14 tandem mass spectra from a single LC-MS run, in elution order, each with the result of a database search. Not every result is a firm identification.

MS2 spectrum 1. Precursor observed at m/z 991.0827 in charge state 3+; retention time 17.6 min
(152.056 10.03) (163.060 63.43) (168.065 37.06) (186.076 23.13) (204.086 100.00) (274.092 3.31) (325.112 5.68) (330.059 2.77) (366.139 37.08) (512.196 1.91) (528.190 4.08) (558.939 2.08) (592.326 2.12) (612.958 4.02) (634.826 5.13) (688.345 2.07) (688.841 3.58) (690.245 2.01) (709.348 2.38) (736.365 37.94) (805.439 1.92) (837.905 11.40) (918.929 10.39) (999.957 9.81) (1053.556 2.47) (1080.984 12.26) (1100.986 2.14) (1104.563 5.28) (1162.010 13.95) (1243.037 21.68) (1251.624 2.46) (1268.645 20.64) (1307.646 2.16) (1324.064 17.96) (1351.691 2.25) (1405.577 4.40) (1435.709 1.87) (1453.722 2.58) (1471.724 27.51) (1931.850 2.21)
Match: NTTFNVESTKK plus an N-glycan near 1703 Da; its composition is open (prob. 90%)
Precursor neutral mass: 2970.226 Da
Marked peaks: 592.326 (y5); 805.439 (y7); 1053.556 (y9); 168.065 (oxonium HexNAc-2H2O); 186.076 (oxonium HexNAc-H2O); 204.086 (oxonium HexNAc); 366.139 (oxonium HexHexNAc); 528.190 (oxonium Hex2HexNAc); 558.939 (Y2(3+)); 612.958 (Y3(3+)); 634.826 (Y0(2+)); 736.365 (Y1(2+)); 837.905 (Y2(2+)); 918.929 (Y3(2+)); 999.957 (Y4(2+)); 1080.984 (Y5(2+)); 1268.645 (Y0); 1471.724 (Y1)

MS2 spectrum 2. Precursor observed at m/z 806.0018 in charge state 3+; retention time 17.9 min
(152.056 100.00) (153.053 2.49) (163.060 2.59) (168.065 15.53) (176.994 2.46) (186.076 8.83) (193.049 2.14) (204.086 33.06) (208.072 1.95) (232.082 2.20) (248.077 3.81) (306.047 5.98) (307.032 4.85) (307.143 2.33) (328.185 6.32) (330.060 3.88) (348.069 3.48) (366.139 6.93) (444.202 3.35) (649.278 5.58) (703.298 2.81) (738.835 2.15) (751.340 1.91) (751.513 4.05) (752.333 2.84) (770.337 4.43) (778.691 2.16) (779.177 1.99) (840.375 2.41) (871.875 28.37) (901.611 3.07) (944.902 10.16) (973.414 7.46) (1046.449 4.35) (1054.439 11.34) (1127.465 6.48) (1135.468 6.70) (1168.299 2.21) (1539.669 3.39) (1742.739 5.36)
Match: no confident match
Precursor neutral mass: 2414.984 Da

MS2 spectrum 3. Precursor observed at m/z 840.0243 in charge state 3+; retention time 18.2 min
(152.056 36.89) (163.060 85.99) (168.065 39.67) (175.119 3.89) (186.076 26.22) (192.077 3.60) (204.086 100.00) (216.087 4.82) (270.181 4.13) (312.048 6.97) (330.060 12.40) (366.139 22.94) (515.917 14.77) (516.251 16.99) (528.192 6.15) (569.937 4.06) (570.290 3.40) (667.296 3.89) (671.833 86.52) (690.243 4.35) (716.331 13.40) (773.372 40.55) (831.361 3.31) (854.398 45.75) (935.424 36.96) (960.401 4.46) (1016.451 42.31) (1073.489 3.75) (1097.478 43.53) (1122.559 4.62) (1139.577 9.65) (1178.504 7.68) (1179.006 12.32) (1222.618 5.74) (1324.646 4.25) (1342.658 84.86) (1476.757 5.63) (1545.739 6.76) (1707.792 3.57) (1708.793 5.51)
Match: LGVIEDHSN(+1378.48)R (prob. 90%)
Bond coverage: 2 of 9 | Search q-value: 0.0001 | Precursor neutral mass: 2517.051 Da
Marked peaks: 175.119 (y1); 270.181 (b3); 168.065 (oxonium HexNAc-2H2O); 186.076 (oxonium HexNAc-H2O); 204.086 (oxonium HexNAc); 366.139 (oxonium HexHexNAc); 515.917 (Y2(3+)); 528.192 (oxonium Hex2HexNAc); 569.937 (Y3(3+)); 570.290 (Y0(2+)); 671.833 (Y1(2+)); 773.372 (Y2(2+)); 854.398 (Y3(2+)); 935.424 (Y4(2+)); 1016.451 (Y5(2+)); 1139.577 (Y0); 1342.658 (Y1); 1545.739 (Y2); 1707.792 (Y3); 516.251 (Y2(3+) 13C); 1708.793 (Y3 13C)

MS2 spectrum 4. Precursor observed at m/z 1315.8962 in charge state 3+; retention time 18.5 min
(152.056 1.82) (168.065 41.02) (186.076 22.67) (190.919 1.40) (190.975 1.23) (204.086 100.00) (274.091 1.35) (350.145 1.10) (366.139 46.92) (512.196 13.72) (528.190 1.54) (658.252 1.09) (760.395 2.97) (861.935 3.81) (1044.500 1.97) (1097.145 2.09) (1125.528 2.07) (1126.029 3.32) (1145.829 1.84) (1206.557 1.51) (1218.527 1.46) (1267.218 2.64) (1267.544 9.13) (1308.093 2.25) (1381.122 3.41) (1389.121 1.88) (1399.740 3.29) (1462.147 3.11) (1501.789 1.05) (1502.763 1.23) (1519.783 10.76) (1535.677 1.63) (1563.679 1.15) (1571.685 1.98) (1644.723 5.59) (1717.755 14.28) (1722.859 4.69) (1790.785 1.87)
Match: unknown
Precursor neutral mass: 3944.667 Da

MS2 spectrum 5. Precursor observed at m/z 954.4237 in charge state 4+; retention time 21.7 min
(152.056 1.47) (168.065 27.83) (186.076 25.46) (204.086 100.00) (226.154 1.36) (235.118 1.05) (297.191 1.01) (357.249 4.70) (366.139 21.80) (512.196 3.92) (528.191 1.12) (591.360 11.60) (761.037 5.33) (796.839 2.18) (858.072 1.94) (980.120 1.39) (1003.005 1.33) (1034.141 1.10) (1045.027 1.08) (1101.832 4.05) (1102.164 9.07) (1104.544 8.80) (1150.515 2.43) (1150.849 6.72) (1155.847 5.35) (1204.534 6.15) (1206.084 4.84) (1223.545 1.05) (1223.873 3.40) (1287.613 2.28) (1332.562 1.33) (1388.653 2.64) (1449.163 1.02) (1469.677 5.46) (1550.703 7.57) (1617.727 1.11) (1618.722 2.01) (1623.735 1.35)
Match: unknown
Precursor neutral mass: 3813.666 Da

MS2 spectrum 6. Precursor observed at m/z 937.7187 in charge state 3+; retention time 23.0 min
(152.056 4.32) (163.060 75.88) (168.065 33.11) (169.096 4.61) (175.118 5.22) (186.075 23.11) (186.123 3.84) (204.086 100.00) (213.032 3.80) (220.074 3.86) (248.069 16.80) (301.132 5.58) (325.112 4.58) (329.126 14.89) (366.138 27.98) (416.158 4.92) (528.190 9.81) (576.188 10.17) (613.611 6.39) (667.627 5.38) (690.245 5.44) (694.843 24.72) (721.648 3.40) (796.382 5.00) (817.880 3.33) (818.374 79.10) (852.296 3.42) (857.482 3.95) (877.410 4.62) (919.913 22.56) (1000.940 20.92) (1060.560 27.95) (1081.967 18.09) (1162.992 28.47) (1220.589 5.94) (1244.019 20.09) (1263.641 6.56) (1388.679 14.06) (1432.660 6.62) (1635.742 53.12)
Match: SC(+57.02)PAC(+57.02)PGSN(+1378.48)ITIR (prob. 90%)
Bond coverage: 4 of 12 | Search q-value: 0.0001 | Precursor neutral mass: 2810.134 Da
Marked peaks: 175.118 (y1); 857.482 (y8); 248.069 (b2); 416.158 (b4); 576.188 (b5); 186.123 (y3-H2O(2+)); 220.074 (a2); 168.065 (oxonium HexNAc-2H2O); 186.075 (oxonium HexNAc-H2O); 204.086 (oxonium HexNAc); 366.138 (oxonium HexHexNAc); 528.190 (oxonium Hex2HexNAc); 613.611 (Y2(3+)); 667.627 (Y3(3+)); 721.648 (Y4(3+)); 818.374 (Y1(2+)); 919.913 (Y2(2+)); 1000.940 (Y3(2+)); 1081.967 (Y4(2+)); 1162.992 (Y5(2+)); 1432.660 (Y0); 1635.742 (Y1); 169.096 (int PA); 329.126 (int C(+57.02)PA)

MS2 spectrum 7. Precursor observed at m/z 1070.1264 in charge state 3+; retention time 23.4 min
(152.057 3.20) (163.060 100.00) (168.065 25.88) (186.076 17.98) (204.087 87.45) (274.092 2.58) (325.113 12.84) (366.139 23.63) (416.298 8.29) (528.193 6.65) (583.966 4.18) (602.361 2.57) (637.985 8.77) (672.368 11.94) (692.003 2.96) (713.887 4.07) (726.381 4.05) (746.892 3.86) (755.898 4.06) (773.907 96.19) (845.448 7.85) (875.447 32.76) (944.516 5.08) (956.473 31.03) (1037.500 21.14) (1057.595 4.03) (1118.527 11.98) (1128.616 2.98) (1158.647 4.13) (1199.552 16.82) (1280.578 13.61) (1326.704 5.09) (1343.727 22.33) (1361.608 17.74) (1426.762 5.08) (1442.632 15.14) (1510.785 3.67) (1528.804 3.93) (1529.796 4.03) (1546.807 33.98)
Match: N(+1864.63)ATLVNEADKLR (prob. 90%)
Bond coverage: 6 of 11 | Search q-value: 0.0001 | Precursor neutral mass: 3207.357 Da
Marked peaks: 416.298 (y3); 602.361 (y5); 845.448 (y7); 944.516 (y8); 1057.595 (y9); 1158.647 (y10); 168.065 (oxonium HexNAc-2H2O); 186.076 (oxonium HexNAc-H2O); 204.087 (oxonium HexNAc); 366.139 (oxonium HexHexNAc); 528.193 (oxonium Hex2HexNAc); 583.966 (Y2(3+)); 637.985 (Y3(3+)); 672.368 (Y0(2+)); 692.003 (Y4(3+)); 773.907 (Y1(2+)); 875.447 (Y2(2+)); 956.473 (Y3(2+)); 1037.500 (Y4(2+)); 1118.527 (Y5(2+)); 1343.727 (Y0); 1546.807 (Y1)

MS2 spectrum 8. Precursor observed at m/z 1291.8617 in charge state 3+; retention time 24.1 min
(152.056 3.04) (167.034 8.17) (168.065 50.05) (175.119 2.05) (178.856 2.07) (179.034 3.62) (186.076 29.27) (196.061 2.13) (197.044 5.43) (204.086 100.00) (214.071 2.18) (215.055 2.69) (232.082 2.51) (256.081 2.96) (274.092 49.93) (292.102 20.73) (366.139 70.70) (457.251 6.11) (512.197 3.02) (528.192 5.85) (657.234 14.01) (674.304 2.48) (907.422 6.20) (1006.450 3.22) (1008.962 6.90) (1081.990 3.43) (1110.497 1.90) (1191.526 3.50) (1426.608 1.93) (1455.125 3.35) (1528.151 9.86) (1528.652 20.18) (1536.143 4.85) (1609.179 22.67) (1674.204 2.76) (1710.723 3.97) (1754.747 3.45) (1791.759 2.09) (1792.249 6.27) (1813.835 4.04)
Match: GPPGVN(+2059.73)GTQGFQGC(+57.02)PGQR (prob. 90%)
Bond coverage: 4 of 17 | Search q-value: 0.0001 | Precursor neutral mass: 3872.563 Da
Marked peaks: 175.119 (y1); 457.251 (y4); 674.304 (y6); 1006.450 (y9); 168.065 (oxonium HexNAc-2H2O); 186.076 (oxonium HexNAc-H2O); 204.086 (oxonium HexNAc); 274.092 (oxonium NeuAc-H2O); 292.102 (oxonium NeuAc); 366.139 (oxonium HexHexNAc); 512.197 (oxonium HexHexNAcFuc); 528.192 (oxonium Hex2HexNAc); 657.234 (oxonium HexHexNAcNeuAc); 907.422 (Y0(2+)); 1008.962 (Y1(2+)); 1081.990 (Y1+Fuc(2+)); 1110.497 (Y2(2+)); 1191.526 (Y3(2+)); 1813.835 (Y0)

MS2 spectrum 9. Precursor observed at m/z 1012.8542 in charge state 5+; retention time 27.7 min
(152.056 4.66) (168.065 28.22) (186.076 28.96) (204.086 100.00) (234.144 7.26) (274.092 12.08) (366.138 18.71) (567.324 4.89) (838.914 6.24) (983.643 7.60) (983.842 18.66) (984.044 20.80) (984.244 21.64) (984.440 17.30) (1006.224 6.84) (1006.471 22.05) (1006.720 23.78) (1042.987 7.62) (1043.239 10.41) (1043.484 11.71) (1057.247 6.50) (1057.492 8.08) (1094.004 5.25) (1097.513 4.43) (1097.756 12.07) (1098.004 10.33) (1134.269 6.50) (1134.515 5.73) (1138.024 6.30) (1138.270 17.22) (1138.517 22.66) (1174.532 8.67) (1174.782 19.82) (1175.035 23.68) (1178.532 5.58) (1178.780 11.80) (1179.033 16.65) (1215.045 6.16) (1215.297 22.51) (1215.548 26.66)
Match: unknown
Precursor neutral mass: 5059.235 Da

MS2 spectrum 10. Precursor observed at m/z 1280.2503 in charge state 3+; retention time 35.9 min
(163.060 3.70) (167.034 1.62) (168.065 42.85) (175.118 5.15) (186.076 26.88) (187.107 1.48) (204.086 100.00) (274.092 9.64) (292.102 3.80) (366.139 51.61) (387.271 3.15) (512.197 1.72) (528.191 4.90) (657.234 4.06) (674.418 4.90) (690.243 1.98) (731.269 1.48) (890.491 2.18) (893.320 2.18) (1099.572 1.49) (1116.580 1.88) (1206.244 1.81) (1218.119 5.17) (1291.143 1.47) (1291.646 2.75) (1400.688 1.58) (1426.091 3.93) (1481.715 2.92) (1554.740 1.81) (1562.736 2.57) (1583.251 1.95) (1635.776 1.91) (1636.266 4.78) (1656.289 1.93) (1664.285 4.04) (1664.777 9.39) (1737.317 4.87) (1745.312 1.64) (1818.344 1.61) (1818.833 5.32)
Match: LDAPTNLQFVNETDSTVLVR plus an N-glycan near 1607 Da; its composition is open (prob. 90%)
Precursor neutral mass: 3837.729 Da
Marked peaks: 175.118 (y1); 387.271 (y3); 674.418 (y6); 890.491 (y8); 1099.572 (b10); 168.065 (oxonium HexNAc-2H2O); 186.076 (oxonium HexNAc-H2O); 204.086 (oxonium HexNAc); 366.139 (oxonium HexHexNAc); 512.197 (oxonium HexHexNAcFuc); 528.191 (oxonium Hex2HexNAc); 1116.580 (Y0(2+)); 1218.119 (Y1(2+)); 1291.143 (Y1+Fuc(2+)); 1400.688 (Y3(2+)); 1481.715 (Y4(2+)); 1562.736 (Y5(2+)); 1291.646 (Y1+Fuc(2+) 13C)

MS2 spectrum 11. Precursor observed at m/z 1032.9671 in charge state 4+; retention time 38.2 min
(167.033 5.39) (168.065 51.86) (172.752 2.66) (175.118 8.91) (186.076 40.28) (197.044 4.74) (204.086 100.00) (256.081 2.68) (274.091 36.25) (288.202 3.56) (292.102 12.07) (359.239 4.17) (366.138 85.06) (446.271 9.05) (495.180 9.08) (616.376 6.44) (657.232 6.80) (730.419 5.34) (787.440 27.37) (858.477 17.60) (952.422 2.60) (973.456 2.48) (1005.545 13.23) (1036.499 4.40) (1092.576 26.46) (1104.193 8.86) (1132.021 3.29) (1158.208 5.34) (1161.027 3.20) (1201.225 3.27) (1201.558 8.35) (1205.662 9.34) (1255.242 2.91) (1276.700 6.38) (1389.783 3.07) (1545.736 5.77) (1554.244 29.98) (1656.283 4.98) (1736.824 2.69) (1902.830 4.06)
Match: ADEATTQKQSGEDNQDLAISFAGNGLSALR with O-linked sugar of composition HexNAc2Hex2NeuAc1 (+1021.360 Da) (unlocalised) (prob. 90%)
Precursor neutral mass: 4127.839 Da
Marked peaks: 175.118 (y1); 288.202 (y2); 359.239 (y3); 446.271 (y4); 616.376 (y6); 730.419 (y7); 787.440 (y8); 858.477 (y9); 1005.545 (y10); 1092.576 (y11); 1205.662 (y12); 1276.700 (y13); 1389.783 (y14); 973.456 (b9); 1902.830 (b18); 1161.027 (b22(2+)); 168.065 (oxonium HexNAc-2H2O); 186.076 (oxonium HexNAc-H2O); 204.086 (oxonium HexNAc); 274.091 (oxonium NeuAc-H2O); 292.102 (oxonium NeuAc); 366.138 (oxonium HexHexNAc); 657.232 (oxonium HexHexNAcNeuAc); 1036.499 (Y0(3+)); 1104.193 (Y1(3+)); 1554.244 (Y0(2+))

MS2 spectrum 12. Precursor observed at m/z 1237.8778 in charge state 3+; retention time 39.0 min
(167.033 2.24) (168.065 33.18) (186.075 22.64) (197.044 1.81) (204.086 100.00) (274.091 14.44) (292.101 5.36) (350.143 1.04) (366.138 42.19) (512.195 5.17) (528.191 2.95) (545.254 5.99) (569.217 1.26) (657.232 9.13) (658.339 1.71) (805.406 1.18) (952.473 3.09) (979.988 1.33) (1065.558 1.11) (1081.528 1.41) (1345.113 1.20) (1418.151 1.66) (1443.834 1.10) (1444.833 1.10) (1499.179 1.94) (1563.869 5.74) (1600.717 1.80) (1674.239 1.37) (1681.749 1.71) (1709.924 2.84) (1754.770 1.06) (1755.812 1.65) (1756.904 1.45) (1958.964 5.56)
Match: not identified
Precursor neutral mass: 3710.612 Da

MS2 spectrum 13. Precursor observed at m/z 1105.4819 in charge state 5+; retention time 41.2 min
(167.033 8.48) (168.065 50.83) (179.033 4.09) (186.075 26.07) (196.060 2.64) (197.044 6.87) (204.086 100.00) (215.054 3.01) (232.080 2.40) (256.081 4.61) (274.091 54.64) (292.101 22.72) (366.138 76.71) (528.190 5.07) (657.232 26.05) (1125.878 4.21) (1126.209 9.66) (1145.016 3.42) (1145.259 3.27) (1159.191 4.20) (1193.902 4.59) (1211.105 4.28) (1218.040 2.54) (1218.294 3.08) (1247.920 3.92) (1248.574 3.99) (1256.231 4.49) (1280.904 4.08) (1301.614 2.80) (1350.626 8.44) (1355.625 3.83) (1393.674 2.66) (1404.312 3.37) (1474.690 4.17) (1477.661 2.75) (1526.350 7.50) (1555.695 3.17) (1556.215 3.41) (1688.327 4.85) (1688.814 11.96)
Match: unassigned
Precursor neutral mass: 5522.373 Da

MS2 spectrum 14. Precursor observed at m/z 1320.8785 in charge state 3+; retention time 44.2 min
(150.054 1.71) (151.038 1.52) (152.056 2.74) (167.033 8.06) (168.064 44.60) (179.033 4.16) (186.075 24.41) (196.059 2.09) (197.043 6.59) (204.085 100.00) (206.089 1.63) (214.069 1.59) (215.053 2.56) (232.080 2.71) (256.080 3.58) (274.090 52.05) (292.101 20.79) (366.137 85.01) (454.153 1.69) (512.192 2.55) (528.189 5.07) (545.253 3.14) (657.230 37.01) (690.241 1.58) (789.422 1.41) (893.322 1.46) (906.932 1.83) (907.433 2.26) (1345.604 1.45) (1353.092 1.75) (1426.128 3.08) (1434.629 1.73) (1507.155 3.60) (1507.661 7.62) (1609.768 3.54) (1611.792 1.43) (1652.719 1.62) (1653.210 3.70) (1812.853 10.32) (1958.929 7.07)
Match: no confident match
Precursor neutral mass: 3959.614 Da

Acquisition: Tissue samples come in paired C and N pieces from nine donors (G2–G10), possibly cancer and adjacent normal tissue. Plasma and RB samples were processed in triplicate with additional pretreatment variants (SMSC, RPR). The enzyme used for digestion was trypsin. Fragmentation | HCD.